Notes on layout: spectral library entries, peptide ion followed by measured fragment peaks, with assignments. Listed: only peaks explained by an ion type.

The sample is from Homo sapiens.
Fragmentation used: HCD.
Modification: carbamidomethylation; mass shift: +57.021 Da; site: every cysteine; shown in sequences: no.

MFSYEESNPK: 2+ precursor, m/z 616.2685
BEGIN PEAKS
102.055 <0.11> (immonium E)
104.053 <0.30> (immonium M)
120.081 <0.42> (immonium F)
129.102 <0.61> (y(1)-H2O)
130.086 <0.29> (y(1)-NH3)
136.076 <0.63> (immonium Y)
147.113 <0.51> (y(1))
235.108 <0.04> (internal-FS)
244.165 <0.31> (y(2))
251.122 <1.00> (a(2))
279.117 <0.21> (b(2))
358.212 <0.04> (y(3))
366.149 <0.07> (b(3))
445.241 <0.10> (y(4))
574.282 <0.12> (y(5))
703.318 <0.26> (y(6))
866.387 <0.24> (y(7))
953.424 <0.81> (y(8))
1100.486 <0.17> (y(9))
END PEAKS
Chance of being right: 99%

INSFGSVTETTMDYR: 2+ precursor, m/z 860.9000
BEGIN PEAKS
120.081 <0.06> (immonium F)
175.120 <0.06> (y(1))
228.134 <0.36> (b(2))
297.156 <0.22> (b(3)-H2O)
315.166 <0.40> (b(3))
338.183 <0.61> (y(2))
685.298 <0.10> (y(5))
786.345 <0.33> (y(6))
915.386 <0.12> (y(7))
1016.435 <1.00> (y(8))
1115.505 <0.29> (y(9))
1202.538 <0.38> (y(10))
1259.565 <0.92> (y(11))
1406.612 <0.14> (y(12))
1407.628 <0.14> (y(12) 13C)
1493.661 <0.12> (y(13))
END PEAKS
Chance of being right: 99%

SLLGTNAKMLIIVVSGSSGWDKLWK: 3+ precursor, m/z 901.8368
BEGIN PEAKS
129.102 <1.00> (y(1)-H2O)
130.086 <0.22> (y(1)-NH3)
147.113 <0.41> (y(1))
159.092 <0.33> (immonium W)
173.128 <0.49> (a(2))
201.124 <0.52> (b(2))
314.209 <0.13> (b(3))
333.192 <0.15> (y(2))
358.214 <0.56> (internal-MLI)
515.299 <0.25> (b(10) 2+)
571.836 <0.27> (b(11) 2+)
574.370 <0.14> (y(4))
625.808 <0.11> (y(11) 2+)
628.380 <0.14> (b(12) 2+)
675.345 <0.13> (y(12) 2+)
689.399 <0.14> (y(5))
716.376 <0.12> (y(13)-NH3 2+)
829.461 <0.44> (y(15)-NH3 2+)
916.494 <0.10> (b(9))
1019.541 <0.27> (y(8))
1029.578 <0.64> (b(10))
1088.562 <0.33> (y(9)-H2O)
1106.579 <0.14> (y(9))
1116.596 <0.13> (y(20) 2+)
1142.667 <0.73> (b(11))
1163.588 <0.41> (y(10))
1164.585 <0.48> (y(10) 13C)
1250.614 <0.77> (y(11))
1255.757 <0.33> (b(12))
1349.681 <0.62> (y(12))
END PEAKS
Chance of being right: 99%

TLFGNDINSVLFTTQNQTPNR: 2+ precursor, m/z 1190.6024
BEGIN PEAKS
120.081 <0.24> (immonium F)
175.119 <0.08> (y(1))
185.165 <0.06> (internal-VL-CO)
187.144 <0.16> (a(2))
213.160 <0.05> (internal-VL)
215.139 <0.14> (b(2))
233.164 <0.06> (internal-LF-CO)
261.159 <0.04> (internal-LF)
287.098 <0.07> (internal-GND)
315.166 <0.06> (internal-INS)
319.139 <0.05> (internal-FGN)
343.162 <0.05> (internal-NDI)
362.207 <0.06> (b(3))
386.215 <0.28> (y(3))
400.182 <0.04> (internal-GNDI)
419.227 <0.08> (b(4))
434.167 <0.28> (internal-FGND)
487.262 <0.16> (y(4))
615.319 <0.06> (y(5))
630.288 <0.07> (b(6)-H2O)
631.273 <0.12> (b(6)-NH3)
648.299 <0.08> (b(6))
729.365 <0.15> (y(6))
744.356 <0.06> (b(7)-NH3)
857.421 <0.16> (y(7))
958.470 <0.24> (y(8))
1059.518 <0.50> (y(9))
1206.586 <0.73> (y(10))
1302.636 <0.08> (y(11)-NH3)
1319.671 <1.00> (y(11))
1418.743 <0.28> (y(12))
1505.773 <0.36> (y(13))
1506.754 <0.05> (b(14)-NH3)
1602.782 <0.11> (y(14)-NH3)
1619.813 <0.80> (y(14))
1732.896 <0.19> (y(15))
1847.926 <0.14> (y(16))
END PEAKS
Chance of being right: 99%